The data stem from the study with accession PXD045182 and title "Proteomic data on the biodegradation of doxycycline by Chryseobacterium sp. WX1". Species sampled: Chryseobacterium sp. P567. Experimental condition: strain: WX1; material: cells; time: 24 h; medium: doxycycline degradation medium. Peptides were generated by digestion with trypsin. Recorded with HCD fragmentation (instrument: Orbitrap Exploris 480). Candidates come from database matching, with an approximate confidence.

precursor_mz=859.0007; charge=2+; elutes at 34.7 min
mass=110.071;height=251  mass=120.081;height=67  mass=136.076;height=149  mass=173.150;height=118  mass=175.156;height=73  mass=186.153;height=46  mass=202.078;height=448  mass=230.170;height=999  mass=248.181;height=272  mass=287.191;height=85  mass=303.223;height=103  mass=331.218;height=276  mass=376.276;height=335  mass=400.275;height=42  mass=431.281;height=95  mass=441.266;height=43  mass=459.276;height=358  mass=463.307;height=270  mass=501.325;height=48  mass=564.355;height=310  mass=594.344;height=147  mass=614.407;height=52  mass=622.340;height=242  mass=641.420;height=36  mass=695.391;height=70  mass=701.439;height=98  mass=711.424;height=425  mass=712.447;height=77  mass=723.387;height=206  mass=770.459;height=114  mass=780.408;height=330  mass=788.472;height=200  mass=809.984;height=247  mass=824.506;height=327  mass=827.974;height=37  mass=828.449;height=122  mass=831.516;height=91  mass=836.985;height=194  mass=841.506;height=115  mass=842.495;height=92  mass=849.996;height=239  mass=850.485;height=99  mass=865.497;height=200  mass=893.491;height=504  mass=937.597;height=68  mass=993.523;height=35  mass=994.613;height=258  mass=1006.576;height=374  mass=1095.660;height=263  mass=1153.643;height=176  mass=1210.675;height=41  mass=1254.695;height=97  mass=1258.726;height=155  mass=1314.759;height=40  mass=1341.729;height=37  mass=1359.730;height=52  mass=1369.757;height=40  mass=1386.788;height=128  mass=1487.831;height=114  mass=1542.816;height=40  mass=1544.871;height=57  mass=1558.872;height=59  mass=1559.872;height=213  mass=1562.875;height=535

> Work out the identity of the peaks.
230.170: intact tag, 893.491: b6, 711.424: y4, 1006.576: b7, 459.276: b2, 376.276: y1, 780.408: b5, 824.506: y5, 564.355: y3, 331.218: b1, 463.307: y2, 1095.660: y8, 994.613: y7, 622.340: b3, 849.996: prec-H2O++, 723.387: b4, 865.497: a6, 1153.643: b8, 1258.726: y9, 136.076: immonium Y, 594.344: a3, 1386.788: y10, 303.223: a1, 850.485: prec-NH3++, 1254.695: b9, 431.281: a2, 695.391: a4, 937.597: y6, 120.081: immonium F, 441.266: b2-H2O, 1369.757: y10-NH3, 1341.729: b10

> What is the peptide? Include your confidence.
[TMT6plex]-TQYTGIIFTSK[TMT6plex]
Estimated probability: 99%